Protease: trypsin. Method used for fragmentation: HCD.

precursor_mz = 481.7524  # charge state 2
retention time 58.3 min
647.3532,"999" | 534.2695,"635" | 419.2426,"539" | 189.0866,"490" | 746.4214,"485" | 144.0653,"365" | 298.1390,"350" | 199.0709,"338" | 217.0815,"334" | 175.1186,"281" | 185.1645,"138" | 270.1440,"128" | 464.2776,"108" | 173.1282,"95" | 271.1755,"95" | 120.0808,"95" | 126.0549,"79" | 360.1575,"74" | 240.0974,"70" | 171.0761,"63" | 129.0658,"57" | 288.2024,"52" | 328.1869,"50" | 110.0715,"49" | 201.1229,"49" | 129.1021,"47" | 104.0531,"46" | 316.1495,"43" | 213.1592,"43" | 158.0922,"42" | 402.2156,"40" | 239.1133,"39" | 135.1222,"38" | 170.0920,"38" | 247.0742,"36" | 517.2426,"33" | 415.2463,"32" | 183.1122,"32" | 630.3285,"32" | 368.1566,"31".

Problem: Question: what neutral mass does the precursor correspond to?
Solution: Evaluating 2 × (m/z − 1.00728) gives 961.490 Da.

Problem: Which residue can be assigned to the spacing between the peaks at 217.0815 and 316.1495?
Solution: Peak-to-peak difference 99.0680; matches valine (V), residue mass 99.0684.

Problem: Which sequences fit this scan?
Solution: DTVLDMLR - very strong, 99%

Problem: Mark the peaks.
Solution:
104.0531,Imm-M
158.0922,y1-NH3
173.1282,internal-TV-CO
175.1186,y1
183.1122,internal-TV-H2O
185.1645,internal-VL-CO
189.0866,a2
199.0709,b2-H2O
201.1229,internal-TV
213.1592,internal-VL
217.0815,b2
247.0742,internal-DM
271.1755,y2-NH3
288.2024,y2
298.1390,b3-H2O
316.1495,b3
328.1869,internal-VLD
360.1575,internal-LDM
402.2156,y3-NH3
419.2426,y3
517.2426,y4-NH3
534.2695,y4
630.3285,y5-NH3
647.3532,y5
746.4214,y6

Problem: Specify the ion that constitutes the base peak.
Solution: That peak, m/z 647.3532, is y5: the last 5 residues (LDMLR), charge 1+.

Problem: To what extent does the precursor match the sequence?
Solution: The calculated m/z is 481.7524, so the error is 0.0 ppm.

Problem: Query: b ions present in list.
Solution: b2 and b3.

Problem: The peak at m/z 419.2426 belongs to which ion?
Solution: What appears at m/z 419.2426 is y3, namely the last 3 residues (MLR), charge 1+.